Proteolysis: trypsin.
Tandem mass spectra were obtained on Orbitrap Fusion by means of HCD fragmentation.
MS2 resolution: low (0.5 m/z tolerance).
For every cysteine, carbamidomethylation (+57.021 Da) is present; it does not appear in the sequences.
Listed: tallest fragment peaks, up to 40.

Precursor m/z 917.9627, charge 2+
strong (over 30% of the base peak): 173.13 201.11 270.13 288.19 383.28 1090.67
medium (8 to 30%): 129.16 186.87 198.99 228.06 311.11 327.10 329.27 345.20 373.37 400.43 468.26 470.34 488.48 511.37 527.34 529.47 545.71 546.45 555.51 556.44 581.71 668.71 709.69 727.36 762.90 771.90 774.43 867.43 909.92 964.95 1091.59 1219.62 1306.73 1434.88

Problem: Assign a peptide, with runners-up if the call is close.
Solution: TVSIQSEPFDTAAEIAR (almost certain, 99%)

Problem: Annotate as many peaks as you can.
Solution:
1090.67,y10+
201.11,b2+
270.13,b3-H2O+
288.19,b3+
383.28,b4-H2O+
173.13,a2+
1306.73,y12+
1434.88,y13+
1091.59,y10+ isotope
511.37,b5-H2O+
727.36,b7-H2O+
488.48,y4+
373.37,a4+
1219.62,y11+
529.47,b5+
470.34,y4-H2O+
909.92,precursor-NH3++
774.43,y14++
867.43,y16++

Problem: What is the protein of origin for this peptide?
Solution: Molybdopterin synthase catalytic subunit (moaE, A0A1P8QWI6), residues 2 to 18; the same sequence is also encoded elsewhere (other genes: 1).